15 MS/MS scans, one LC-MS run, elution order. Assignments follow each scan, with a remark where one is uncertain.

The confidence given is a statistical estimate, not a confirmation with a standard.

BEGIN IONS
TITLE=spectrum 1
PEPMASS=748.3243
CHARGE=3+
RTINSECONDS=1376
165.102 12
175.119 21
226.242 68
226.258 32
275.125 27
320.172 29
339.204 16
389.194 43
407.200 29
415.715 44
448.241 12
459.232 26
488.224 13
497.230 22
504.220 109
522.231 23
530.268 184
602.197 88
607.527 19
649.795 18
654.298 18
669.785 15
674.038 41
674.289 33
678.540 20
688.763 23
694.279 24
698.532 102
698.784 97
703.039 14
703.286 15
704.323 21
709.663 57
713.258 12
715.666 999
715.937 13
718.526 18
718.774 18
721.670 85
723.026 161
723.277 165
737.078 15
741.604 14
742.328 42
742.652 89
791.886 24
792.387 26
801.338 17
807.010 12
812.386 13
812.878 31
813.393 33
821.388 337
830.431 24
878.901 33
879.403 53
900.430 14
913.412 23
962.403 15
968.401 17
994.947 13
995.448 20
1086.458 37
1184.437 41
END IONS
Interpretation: RYS(+79.97)DPAQNGDAASPGSGSNRR [0.90]
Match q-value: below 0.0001
Residues whose order the peaks leave open: R1-Y2, P5-D10, P14-R20
Fragment assignments: y1 at 175.119, b2 at 320.172, b3-98 at 389.194, y8-17^2+ at 407.200, y8^2+ at 415.715, y9^2+ at 459.232, b4-98 at 504.220, y11^2+ at 530.268, b4 at 602.197, precursor-98^3+ at 715.666, precursor-18^3+ at 742.328, precursor-17^3+ at 742.652, y17-18^2+ at 812.386, y17-17^2+ at 812.878, y8-17 at 813.393, y17^2+ at 821.388, y8 at 830.431, y18^2+ at 878.901, y18^2+ isotope at 879.403, y9-17 at 900.430, y19-98^2+ at 913.412, y19^2+ at 962.403, y20-98^2+ at 994.947, y20-98^2+ isotope at 995.448, b10-98 at 1086.458, b10 at 1184.437

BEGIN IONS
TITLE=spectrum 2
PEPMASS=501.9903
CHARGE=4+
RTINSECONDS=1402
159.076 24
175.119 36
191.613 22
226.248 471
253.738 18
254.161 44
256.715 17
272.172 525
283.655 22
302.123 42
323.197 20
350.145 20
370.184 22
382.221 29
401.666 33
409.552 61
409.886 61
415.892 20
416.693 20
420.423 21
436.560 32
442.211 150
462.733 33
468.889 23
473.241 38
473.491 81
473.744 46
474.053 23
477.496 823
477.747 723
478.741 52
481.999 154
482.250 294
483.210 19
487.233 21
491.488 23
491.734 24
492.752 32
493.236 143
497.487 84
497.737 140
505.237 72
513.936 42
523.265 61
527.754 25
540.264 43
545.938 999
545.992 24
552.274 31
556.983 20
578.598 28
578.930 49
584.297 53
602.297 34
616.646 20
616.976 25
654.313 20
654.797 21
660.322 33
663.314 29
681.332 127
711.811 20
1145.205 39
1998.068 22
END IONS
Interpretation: RPQPSDSERPRPYS(+79.97)PR [0.75] or RPQPSDS(+79.97)ERPRPYSPR [0.20]
Fragment assignments for the leading candidate: y1 at 175.119, b3^2+ at 191.613, b2 at 254.161, y2 at 272.172, b5^2+ at 283.655, y5^2+ at 350.145, y8^3+ at 370.184, b3 at 382.221, y10^3+ at 442.211, precursor-98^4+ at 477.496, precursor-98^4+ isotope at 477.747, precursor-18^4+ at 497.487, precursor-17^4+ at 497.737, b14^3+ at 578.598, b14^3+ isotope at 578.930, b6-18 at 663.314, b6 at 681.332, y11-17^2+ at 711.811

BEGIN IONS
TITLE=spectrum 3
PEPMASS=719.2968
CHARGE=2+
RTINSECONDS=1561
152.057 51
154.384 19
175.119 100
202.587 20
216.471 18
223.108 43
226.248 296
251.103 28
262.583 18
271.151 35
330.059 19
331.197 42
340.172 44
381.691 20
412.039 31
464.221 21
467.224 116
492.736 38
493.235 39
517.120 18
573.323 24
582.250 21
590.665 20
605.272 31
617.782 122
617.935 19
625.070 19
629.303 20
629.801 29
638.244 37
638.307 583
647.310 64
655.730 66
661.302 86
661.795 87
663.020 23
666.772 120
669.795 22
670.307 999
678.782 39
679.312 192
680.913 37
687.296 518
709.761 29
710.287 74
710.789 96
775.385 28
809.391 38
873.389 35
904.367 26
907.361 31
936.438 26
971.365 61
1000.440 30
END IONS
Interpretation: RNS(+79.97)M(+15.99)SAIDYER [0.95]
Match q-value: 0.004
Residues whose order the peaks leave open: R1-N2, M4-I7, Y9-E10
Fragment assignments: y1 at 175.119, b2 at 271.151, b3-98 at 340.172, y3 at 467.224, y4 at 582.250, precursor-98^2+ at 670.307, precursor-64^2+ at 687.296, precursor-18^2+ at 710.287, precursor-18^2+ isotope at 710.789, b8-98 at 873.389, b8-64 at 907.361, y8-64 at 936.438, b8 at 971.365, y8 at 1000.440

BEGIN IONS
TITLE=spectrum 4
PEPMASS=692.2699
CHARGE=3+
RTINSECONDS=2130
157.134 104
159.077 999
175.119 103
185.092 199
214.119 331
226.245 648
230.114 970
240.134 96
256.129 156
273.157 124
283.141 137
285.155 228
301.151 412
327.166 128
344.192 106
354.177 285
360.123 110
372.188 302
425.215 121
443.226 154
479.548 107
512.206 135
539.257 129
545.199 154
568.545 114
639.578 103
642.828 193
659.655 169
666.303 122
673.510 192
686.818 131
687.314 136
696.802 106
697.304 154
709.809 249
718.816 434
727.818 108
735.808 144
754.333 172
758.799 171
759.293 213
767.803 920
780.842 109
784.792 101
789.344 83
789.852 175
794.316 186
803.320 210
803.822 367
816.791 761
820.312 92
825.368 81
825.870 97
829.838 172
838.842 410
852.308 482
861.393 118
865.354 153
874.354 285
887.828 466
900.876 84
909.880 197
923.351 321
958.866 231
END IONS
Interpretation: SAAAAAPM(+15.99)DTS(+79.97)TDS(+79.97)SGFRR [0.20] or SAAAAAPM(+15.99)DTS(+79.97)TDSS(+79.97)GFRR [0.20] or SAAAAAPM(+15.99)DTSTDS(+79.97)S(+79.97)GFRR [0.10] or SAAAAAPM(+15.99)DTST(+79.97)DS(+79.97)SGFRR [0.10]
Fragment assignments for the leading candidate: b2 at 159.077, y1 at 175.119, int AAA at 214.119, b3 at 230.114, int AAP at 240.134, a4 at 273.157, b4-18 at 283.141, int AAAA at 285.155, b4 at 301.151, a5 at 344.192, b5-18 at 354.177, int PM(+15.99)D at 360.123, b5 at 372.188, b6-18 at 425.215, b6 at 443.226, y17^3+ at 639.578, b8 at 687.314, y13-98^2+ at 767.803, y13-64^2+ at 784.792, y6 at 789.344, y14-98^2+ at 803.320, y14-98^2+ isotope at 803.822, y13^2+ at 816.791, y14-64^2+ at 820.312, y15-98^2+ at 838.842, y14^2+ at 852.308, y16-98^2+ at 874.354, y15^2+ at 887.828, y17-98^2+ at 909.880, y16^2+ at 923.351, y17^2+ at 958.866

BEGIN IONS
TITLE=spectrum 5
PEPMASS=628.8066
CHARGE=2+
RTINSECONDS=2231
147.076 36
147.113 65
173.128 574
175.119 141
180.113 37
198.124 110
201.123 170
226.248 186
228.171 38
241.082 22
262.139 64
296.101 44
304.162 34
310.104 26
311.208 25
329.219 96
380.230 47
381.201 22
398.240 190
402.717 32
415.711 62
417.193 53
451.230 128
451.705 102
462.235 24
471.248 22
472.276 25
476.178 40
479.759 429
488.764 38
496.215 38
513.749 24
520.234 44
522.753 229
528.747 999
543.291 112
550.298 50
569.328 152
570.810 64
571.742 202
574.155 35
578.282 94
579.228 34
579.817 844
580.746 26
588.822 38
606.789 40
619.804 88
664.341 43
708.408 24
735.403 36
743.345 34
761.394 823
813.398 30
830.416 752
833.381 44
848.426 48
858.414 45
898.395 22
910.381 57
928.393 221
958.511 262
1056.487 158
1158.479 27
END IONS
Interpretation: TVKS(+79.97)PNVFER [0.99]
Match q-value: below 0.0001
Protein match: (thale cress) hypothetical protein (At1g72690, A0A178W3A7)
Location: 11-20
Organism: Arabidopsis thaliana
Residues whose order the peaks leave open: none
Fragment assignments: a2 at 173.128, y1 at 175.119, b2 at 201.123, int VK at 228.171, int KS(+79.97) at 296.101, y2 at 304.162, b3-18 at 311.208, b3 at 329.219, y6^2+ at 381.201, b4-98 at 398.240, y7-98^2+ at 415.711, y3 at 451.230, y8-98^2+ at 479.759, b4 at 496.215, y8-17^2+ at 520.234, y8^2+ at 528.747, y4 at 550.298, y9^2+ at 578.282, precursor-98^2+ at 579.817, precursor-18^2+ at 619.804, y5 at 664.341, b7-98 at 708.408, y6 at 761.394, y7-98 at 830.416, y7-18 at 910.381, y7 at 928.393, y8-98 at 958.511, y8 at 1056.487

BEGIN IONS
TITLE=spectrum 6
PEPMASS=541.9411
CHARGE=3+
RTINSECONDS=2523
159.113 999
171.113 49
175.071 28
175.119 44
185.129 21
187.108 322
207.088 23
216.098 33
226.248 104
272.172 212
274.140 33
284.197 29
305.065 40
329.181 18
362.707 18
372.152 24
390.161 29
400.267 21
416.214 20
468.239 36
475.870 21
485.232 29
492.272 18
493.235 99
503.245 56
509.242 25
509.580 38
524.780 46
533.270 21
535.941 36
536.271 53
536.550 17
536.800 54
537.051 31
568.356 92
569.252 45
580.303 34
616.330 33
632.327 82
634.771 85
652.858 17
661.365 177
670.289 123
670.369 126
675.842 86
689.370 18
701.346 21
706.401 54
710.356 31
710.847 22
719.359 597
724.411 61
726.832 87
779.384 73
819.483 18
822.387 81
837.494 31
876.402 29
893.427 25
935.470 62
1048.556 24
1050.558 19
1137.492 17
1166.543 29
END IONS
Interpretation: SVSSSQLISS(+79.97)PAKPR [0.75] or SVSSSQLIS(+79.97)SPAKPR [0.20]
Fragment assignments for the leading candidate: a2 at 159.113, int SS at 175.071, y1 at 175.119, b2 at 187.108, int SQ at 216.098, y2 at 272.172, b3 at 274.140, int SQL at 329.181, y7-98^2+ at 362.707, int SSSQ at 390.161, y3 at 400.267, int SSQL at 416.214, y8^2+ at 468.239, y9^2+ at 524.780, precursor-18^3+ at 535.941, precursor-17^3+ at 536.271, y5 at 568.356, y10-17^2+ at 580.303, y11^2+ at 632.327, y13-98^2+ at 670.369, y12^2+ at 675.842, y13-18^2+ at 710.356, y13-17^2+ at 710.847, y13^2+ at 719.359, y7-98 at 724.411, y7 at 822.387, y8-98 at 837.494, y8 at 935.470, y9 at 1048.556

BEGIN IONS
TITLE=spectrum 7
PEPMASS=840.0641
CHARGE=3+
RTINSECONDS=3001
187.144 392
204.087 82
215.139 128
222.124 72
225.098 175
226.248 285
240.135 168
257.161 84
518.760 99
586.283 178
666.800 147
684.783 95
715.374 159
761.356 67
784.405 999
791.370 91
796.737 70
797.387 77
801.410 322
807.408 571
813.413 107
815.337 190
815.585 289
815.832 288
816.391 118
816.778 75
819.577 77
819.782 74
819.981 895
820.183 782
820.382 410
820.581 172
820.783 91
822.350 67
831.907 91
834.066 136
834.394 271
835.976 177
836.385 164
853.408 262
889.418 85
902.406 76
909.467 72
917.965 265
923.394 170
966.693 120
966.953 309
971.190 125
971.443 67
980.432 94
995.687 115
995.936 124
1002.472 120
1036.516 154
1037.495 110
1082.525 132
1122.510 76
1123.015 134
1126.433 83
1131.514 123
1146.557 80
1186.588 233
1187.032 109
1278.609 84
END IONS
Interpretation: KQEEAPST(+79.97)PQRPLSPLGEAC(+57.02)SR [0.65] or KQEEAPS(+79.97)TPQRPLSPLGEAC(+57.02)SR [0.25]
Fragment assignments for the leading candidate: b2-17 at 240.135, b2 at 257.161, b5 at 586.283, b11^2+ at 666.800, y14^2+ at 784.405, precursor-98^3+ at 807.408, precursor-18^3+ at 834.066, precursor-17^3+ at 834.394, b8-98 at 853.408, y8 at 889.418, y17-98^2+ at 917.965, y17^2+ at 966.953, y18^2+ at 1002.472, y20-98^2+ at 1082.525, y20-18^2+ at 1122.510, y20-18^2+ isotope at 1123.015, y20^2+ at 1131.514, y21-98^2+ at 1146.557, y11 at 1186.588, y21-17^2+ at 1187.032

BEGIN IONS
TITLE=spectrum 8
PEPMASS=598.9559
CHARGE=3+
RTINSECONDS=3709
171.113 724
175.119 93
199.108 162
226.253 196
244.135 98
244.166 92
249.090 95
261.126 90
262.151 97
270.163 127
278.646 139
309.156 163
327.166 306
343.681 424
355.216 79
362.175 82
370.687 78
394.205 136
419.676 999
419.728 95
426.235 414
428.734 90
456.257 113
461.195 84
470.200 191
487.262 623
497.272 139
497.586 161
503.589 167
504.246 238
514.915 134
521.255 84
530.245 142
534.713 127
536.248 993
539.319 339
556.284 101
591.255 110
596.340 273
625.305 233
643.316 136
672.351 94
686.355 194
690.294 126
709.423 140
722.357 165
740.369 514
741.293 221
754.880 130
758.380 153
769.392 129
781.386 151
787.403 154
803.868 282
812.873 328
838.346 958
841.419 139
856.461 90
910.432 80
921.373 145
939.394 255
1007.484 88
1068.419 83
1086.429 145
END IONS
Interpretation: VAPTQVLM(+15.99)TPSS(+79.97)PQSR [0.95]
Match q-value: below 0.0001
Residues whose order the peaks leave open: V1-A2, P3-Q5, S11-S12, P13-Q14
Fragment assignments: b2 at 171.113, y1 at 175.119, int PT at 199.108, y4^2+ at 244.135, int M(+15.99)T at 249.090, int LM(+15.99) at 261.126, y2 at 262.151, y5-98^2+ at 278.646, int PTQ-18 at 309.156, int PTQ at 327.166, int LM(+15.99)T at 362.175, y7-98^2+ at 370.687, y7^2+ at 419.676, int PTQV at 426.235, y8-18^2+ at 461.195, y8^2+ at 470.200, y4 at 487.262, b5 at 497.272, y9-18^2+ at 534.713, int PTQVL at 539.319, y5-98 at 556.284, y10-18^2+ at 591.255, b6 at 596.340, y6-98 at 643.316, int PTQVLM(+15.99) at 686.355, b7 at 709.423, y7-98 at 740.369, y6 at 741.293, y14-18^2+ at 803.868, y14^2+ at 812.873, y7 at 838.346, y8-98 at 841.419, b8 at 856.461, y8 at 939.394, y9-18 at 1068.419, y9 at 1086.429

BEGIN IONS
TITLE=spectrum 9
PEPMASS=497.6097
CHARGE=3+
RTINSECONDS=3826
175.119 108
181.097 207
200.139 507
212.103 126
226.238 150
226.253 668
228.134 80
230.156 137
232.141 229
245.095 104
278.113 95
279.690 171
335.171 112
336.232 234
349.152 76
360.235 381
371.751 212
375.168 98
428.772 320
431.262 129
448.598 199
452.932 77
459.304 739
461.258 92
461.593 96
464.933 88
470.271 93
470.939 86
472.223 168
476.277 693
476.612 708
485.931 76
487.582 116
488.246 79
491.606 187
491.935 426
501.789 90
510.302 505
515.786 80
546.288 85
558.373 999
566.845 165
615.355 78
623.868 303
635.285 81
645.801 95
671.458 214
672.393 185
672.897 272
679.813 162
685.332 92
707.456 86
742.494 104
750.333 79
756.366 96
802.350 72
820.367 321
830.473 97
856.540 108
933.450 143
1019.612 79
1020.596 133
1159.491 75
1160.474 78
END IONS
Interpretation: M(+15.99)PNIYNALVVKGR [0.99]
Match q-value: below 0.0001
Protein match: ATP synthase subunit beta, chloroplastic (atpB, P19366)
Location: 40-52
Organism: Arabidopsis thaliana
Residues whose order the peaks leave open: none
Fragment assignments: y1 at 175.119, b2-64 at 181.097, int NI-28 at 200.139, int PN at 212.103, int NI at 228.134, y4^2+ at 230.156, y2 at 232.141, b2 at 245.095, int YN at 278.113, y5^2+ at 279.690, y6^2+ at 336.232, int YNA at 349.152, y3 at 360.235, y7^2+ at 371.751, y8^2+ at 428.772, y12^3+ at 448.598, y4 at 459.304, b4 at 472.223, precursor-64^3+ at 476.277, precursor-64^3+ isotope at 476.612, precursor-18^3+ at 491.606, precursor-17^3+ at 491.935, y9-17^2+ at 501.789, y9^2+ at 510.302, y5 at 558.373, y10^2+ at 566.845, y11-17^2+ at 615.355, y11^2+ at 623.868, b5 at 635.285, y6 at 671.458, y12^2+ at 672.393, y12^2+ isotope at 672.897, b6-64 at 685.332, y7 at 742.494, b7-64 at 756.366, b7-18 at 802.350, b7 at 820.367, y8 at 856.540, b8 at 933.450

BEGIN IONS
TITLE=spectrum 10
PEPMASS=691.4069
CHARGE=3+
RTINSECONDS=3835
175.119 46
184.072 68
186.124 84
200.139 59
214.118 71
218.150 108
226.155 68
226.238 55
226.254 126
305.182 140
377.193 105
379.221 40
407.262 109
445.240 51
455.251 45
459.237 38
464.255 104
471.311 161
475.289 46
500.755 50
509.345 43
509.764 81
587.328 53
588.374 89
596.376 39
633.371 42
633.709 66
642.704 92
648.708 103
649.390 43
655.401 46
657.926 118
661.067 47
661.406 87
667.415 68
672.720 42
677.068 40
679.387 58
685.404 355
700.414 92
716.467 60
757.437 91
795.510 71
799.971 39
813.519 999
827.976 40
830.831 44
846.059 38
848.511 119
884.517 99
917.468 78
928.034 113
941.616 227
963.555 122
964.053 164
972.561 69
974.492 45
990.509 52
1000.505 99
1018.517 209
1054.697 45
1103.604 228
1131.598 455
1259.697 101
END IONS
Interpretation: YGRPLLGC(+57.02)TIKPKLGLSAK [0.99]
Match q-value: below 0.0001
Residues whose order the peaks leave open: Y1-R3, P4-L5
Fragment assignments: y2-18 at 200.139, y2 at 218.150, int KP at 226.155, y3 at 305.182, b3 at 377.193, b7^2+ at 379.221, y8^2+ at 407.262, b8^2+ at 459.237, y9^2+ at 471.311, y5 at 475.289, b9-18^2+ at 500.755, int PKLGL at 509.345, b9^2+ at 509.764, b5 at 587.328, y6 at 588.374, int PKLGLS at 596.376, y12-18^2+ at 649.390, precursor-18^3+ at 685.404, b6 at 700.414, y7 at 716.467, b7 at 757.437, y8-18 at 795.510, y8 at 813.519, b15^2+ at 827.976, y16^2+ at 848.511, b16^2+ at 884.517, b8 at 917.468, b17^2+ at 928.034, y9 at 941.616, b18^2+ at 963.555, b18^2+ isotope at 964.053, b9-18 at 1000.505, b9 at 1018.517, y10 at 1054.697, a10 at 1103.604, b10 at 1131.598, b11 at 1259.697

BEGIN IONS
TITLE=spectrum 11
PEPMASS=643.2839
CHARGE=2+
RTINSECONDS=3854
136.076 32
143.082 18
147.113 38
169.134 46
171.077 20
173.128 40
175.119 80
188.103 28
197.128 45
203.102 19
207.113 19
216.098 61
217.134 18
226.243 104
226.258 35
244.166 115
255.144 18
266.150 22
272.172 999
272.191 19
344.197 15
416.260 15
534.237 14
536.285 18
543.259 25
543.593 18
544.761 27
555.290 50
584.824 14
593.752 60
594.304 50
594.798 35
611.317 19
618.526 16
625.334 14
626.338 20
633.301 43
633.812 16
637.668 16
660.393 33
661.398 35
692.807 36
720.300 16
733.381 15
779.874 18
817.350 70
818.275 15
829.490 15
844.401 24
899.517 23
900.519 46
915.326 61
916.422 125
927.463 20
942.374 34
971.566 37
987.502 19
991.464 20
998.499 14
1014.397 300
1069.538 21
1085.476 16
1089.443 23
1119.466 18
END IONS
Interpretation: VPFGYS(+79.97)PADPR [0.99]
Residues whose order the peaks leave open: G4-S6, P7-D9
Fragment assignments: Imm-Y at 136.076, a2 at 169.134, y1 at 175.119, b2 at 197.128, y2-17 at 255.144, y2 at 272.172, b3 at 344.197, y10-98^2+ at 544.761, y5 at 555.290, y10^2+ at 593.752, b6-98 at 633.301, y8-98 at 844.401, b9-98 at 916.422, y8 at 942.374, y9-98 at 991.464, b9 at 1014.397, y9 at 1089.443

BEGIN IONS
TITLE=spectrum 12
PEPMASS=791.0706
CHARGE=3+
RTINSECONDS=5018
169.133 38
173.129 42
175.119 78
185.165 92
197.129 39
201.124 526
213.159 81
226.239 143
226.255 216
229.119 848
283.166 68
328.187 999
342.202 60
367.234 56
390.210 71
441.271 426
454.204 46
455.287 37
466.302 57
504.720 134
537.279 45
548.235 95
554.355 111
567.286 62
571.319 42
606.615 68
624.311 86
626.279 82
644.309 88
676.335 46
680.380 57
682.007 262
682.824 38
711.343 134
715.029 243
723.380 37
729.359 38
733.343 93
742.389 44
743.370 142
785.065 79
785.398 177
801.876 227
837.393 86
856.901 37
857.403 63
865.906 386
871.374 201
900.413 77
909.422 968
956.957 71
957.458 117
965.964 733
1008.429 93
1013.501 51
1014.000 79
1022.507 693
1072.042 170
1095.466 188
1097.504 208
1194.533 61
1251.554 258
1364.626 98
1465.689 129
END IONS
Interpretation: DLVLLSGAHTIGVSHC(+57.02)SSFTNR [0.99]
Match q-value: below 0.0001
Residues whose order the peaks leave open: D1-L2, T20-N21
Fragment assignments: y1 at 175.119, int LV-28 at 185.165, a2 at 201.124, int LV at 213.159, b2 at 229.119, b3 at 328.187, y3 at 390.210, b4 at 441.271, y8^2+ at 504.720, y4 at 537.279, y9^2+ at 548.235, b5 at 554.355, y5 at 624.311, y11^2+ at 626.279, y19^3+ at 682.007, y12^2+ at 682.824, y6 at 711.343, y20^3+ at 715.029, y13^2+ at 733.343, precursor-18^3+ at 785.065, precursor-17^3+ at 785.398, y14^2+ at 801.876, y15^2+ at 837.393, y16-18^2+ at 856.901, y16-18^2+ isotope at 857.403, y16^2+ at 865.906, y7 at 871.374, y17-18^2+ at 900.413, y17^2+ at 909.422, y18-18^2+ at 956.957, y18-17^2+ at 957.458, y18^2+ at 965.964, y8 at 1008.429, y19-18^2+ at 1013.501, y19-17^2+ at 1014.000, y19^2+ at 1022.507, y20^2+ at 1072.042, y9 at 1095.466, y10 at 1194.533, y11 at 1251.554, y13 at 1465.689

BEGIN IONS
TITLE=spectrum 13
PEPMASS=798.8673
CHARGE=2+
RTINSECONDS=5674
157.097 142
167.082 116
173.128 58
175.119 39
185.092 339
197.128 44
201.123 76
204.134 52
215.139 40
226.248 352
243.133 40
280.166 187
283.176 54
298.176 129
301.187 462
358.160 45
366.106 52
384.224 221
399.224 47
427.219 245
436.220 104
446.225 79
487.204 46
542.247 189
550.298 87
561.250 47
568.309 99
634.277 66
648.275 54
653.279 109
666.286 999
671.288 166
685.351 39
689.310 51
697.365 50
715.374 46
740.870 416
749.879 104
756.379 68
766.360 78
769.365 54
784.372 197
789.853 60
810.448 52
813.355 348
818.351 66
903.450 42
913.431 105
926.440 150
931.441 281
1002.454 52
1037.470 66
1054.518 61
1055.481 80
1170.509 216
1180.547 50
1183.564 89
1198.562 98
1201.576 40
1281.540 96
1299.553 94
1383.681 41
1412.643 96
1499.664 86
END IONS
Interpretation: PSIEDELFPST(+79.97)PGK [0.95]
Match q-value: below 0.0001
Protein match: UDP-glucuronate 4-epimerase 1 (GAE1, Q9M0B6)
Location: 2-15
Organism: Arabidopsis thaliana
Residues whose order the peaks leave open: P9-T11, G13-K14
Fragment assignments: a2 at 157.097, b2-18 at 167.082, int SI-28 at 173.128, b2 at 185.092, int SI at 201.123, y2 at 204.134, int IE-28 at 215.139, int IE at 243.133, b3-18 at 280.166, y3-18 at 283.176, b3 at 298.176, y3 at 301.187, int IED at 358.160, int PST(+79.97) at 366.106, y4-98 at 384.224, a4 at 399.224, b4 at 427.219, int IEDE at 487.204, b5 at 542.247, y6-98 at 568.309, y6-18 at 648.275, b6-18 at 653.279, y6 at 666.286, b6 at 671.288, y7-98 at 715.374, precursor-98^2+ at 749.879, a7 at 756.379, b7-18 at 766.360, b7 at 784.372, precursor-18^2+ at 789.853, y7 at 813.355, a8 at 903.450, b8-18 at 913.431, y8 at 926.440, b8 at 931.441, y9-18 at 1037.470, y9 at 1055.481, y10 at 1170.509, b11-98 at 1198.562, y11-98 at 1201.576, y11-18 at 1281.540, y11 at 1299.553, y12 at 1412.643, y13 at 1499.664

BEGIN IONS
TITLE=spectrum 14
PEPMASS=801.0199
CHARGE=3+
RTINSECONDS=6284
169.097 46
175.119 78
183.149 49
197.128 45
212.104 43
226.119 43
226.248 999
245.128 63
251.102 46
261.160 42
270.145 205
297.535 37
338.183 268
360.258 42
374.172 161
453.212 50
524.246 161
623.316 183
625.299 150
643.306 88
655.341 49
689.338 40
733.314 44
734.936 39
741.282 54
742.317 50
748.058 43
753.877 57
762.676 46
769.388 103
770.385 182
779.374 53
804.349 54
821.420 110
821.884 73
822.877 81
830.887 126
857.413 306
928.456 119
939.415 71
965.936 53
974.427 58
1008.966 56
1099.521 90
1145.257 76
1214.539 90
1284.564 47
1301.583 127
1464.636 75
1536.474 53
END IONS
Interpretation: TS(+79.97)VPFEPVYSDGNASFVADYR [0.75] or T(+79.97)SVPFEPVYSDGNASFVADYR [0.20]
Fragment assignments for the leading candidate: y1 at 175.119, int VP at 197.128, int PF at 245.128, int YS at 251.102, b3-98 at 270.145, y2 at 338.183, int PFE at 374.172, y3 at 453.212, y4 at 524.246, y5 at 623.316, b6-98 at 643.306, b6 at 741.282, y6 at 770.385, y15-18^2+ at 821.884, y15^2+ at 830.887, y7 at 857.413, y8 at 928.456, y18-17^2+ at 1008.966, y10 at 1099.521, y11 at 1214.539, y12-17 at 1284.564, y12 at 1301.583, y13 at 1464.636

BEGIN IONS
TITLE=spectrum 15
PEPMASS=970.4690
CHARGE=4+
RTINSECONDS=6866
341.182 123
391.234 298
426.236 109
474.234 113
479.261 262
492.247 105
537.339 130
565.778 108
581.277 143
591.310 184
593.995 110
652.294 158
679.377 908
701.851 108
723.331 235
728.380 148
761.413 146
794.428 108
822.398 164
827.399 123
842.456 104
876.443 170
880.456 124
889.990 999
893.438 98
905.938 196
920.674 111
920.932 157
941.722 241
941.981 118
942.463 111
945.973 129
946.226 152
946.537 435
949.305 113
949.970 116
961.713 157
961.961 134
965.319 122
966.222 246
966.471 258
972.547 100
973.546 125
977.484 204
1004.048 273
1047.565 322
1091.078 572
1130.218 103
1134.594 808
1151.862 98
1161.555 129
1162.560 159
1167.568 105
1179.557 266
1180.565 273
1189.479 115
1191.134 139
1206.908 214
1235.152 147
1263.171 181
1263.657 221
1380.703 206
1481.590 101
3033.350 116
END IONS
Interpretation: LFGSSSSS(+79.97)SSLSFGSLSSSDLPLLRPHGGAPASSFPFK [0.20] or LFGSSSSSSS(+79.97)LSFGSLSSSDLPLLRPHGGAPASSFPFK [0.20] or LFGSSSSSS(+79.97)SLSFGSLSSSDLPLLRPHGGAPASSFPFK [0.15] or LFGSSSS(+79.97)SSSLSFGSLSSSDLPLLRPHGGAPASSFPFK [0.10]
Fragment assignments for the leading candidate: y3 at 391.234, b5-18 at 474.234, b5 at 492.247, y14^2+ at 728.380, y23^3+ at 794.428, y8 at 880.456, y17^2+ at 889.990, precursor-98^4+ at 945.973, precursor-98^4+ isotope at 946.226, y18^2+ at 946.537, precursor-17^4+ at 966.222, precursor-17^4+ isotope at 966.471, y19^2+ at 1004.048, y20^2+ at 1047.565, y21^2+ at 1091.078, y22^2+ at 1134.594, b12-18 at 1189.479, y23^2+ at 1191.134, y36^3+ at 1206.908, y25^2+ at 1263.171

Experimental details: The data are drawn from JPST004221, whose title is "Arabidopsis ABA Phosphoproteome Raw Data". In terms of species, the sample is from Arabidopsis thaliana. Sample conditions: strain: Col-0; genotype: wild type; material: shoot; treatment: abscisic acid (ABA); dose: 50 µM; time: 90 min; extract: phosphopeptide enrichment (HAMMOC). The digestion used trypsin. The fragmentation method was HCD, and the measurements were made on Q Exactive.